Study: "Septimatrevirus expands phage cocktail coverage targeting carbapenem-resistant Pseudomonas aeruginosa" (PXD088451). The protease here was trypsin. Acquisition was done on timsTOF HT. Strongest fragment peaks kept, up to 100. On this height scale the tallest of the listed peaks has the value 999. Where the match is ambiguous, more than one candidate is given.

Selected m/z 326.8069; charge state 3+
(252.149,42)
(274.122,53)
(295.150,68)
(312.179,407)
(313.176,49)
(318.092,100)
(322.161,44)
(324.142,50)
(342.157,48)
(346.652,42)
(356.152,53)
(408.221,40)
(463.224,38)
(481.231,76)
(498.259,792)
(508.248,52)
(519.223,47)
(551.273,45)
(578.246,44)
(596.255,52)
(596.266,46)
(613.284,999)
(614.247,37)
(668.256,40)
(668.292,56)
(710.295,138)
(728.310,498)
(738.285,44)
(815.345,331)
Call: YSDDWHR (99%)
Calculated monoisotopic mass: 977.3991 Da; Mass error: -0.3 ppm; Bond coverage: 5 of 6; Neutral mass: 977.399 Da; Order taken from the database: H6-R7
Assigned peaks: 312.18 -> y2, 498.26 -> y3, 613.28 -> y4, 728.31 -> y5, 815.35 -> y6, 295.15 -> y2-NH3, 481.23 -> y3-NH3, 596.26 -> y4-NH3, 710.30 -> y5-H2O, 356.15 -> y5-NH3++, 318.09 -> internal SDD